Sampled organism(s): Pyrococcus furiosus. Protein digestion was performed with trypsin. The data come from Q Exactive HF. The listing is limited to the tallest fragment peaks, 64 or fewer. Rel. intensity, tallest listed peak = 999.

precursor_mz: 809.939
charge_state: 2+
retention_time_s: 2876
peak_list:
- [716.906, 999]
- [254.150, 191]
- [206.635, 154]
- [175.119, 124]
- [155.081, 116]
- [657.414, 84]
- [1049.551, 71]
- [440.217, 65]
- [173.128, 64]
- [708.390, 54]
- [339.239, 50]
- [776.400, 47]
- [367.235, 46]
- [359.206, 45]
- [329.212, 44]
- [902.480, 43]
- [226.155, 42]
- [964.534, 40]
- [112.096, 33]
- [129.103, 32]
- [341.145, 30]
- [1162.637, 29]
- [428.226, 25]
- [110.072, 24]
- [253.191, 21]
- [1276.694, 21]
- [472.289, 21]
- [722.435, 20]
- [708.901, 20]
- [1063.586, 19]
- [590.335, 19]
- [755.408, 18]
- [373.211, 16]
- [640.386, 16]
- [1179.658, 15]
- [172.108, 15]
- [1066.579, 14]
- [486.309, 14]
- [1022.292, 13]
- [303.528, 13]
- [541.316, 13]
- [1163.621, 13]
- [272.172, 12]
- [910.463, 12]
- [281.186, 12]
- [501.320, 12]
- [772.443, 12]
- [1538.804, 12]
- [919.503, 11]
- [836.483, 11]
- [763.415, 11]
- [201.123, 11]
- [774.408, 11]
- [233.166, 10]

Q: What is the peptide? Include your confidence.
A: ADPGVIFFDVINRR (confident)

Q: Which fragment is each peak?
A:
ion	m/z
y1	175.12
y5	657.41
y6	772.44
y7	919.50
y8	1066.58
y9	1179.66
y9(2+)	590.34
y12(2+)	716.91
y13(2+)	774.41
b4	341.15
b5	440.22
y4-NH3	541.32
y5-NH3	640.39
y6-NH3	755.41
y7-NH3	902.48
y8-NH3	1049.55
y9-NH3	1162.64
y12-NH3(2+)	708.39
int. PG	155.08
int. PGV	254.15
int. PGVI	367.24

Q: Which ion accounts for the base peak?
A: The peak at m/z 716.906 is assigned to y12(2+), which represents the last 12 residues (PGVIFFDVINRR), charge 2+.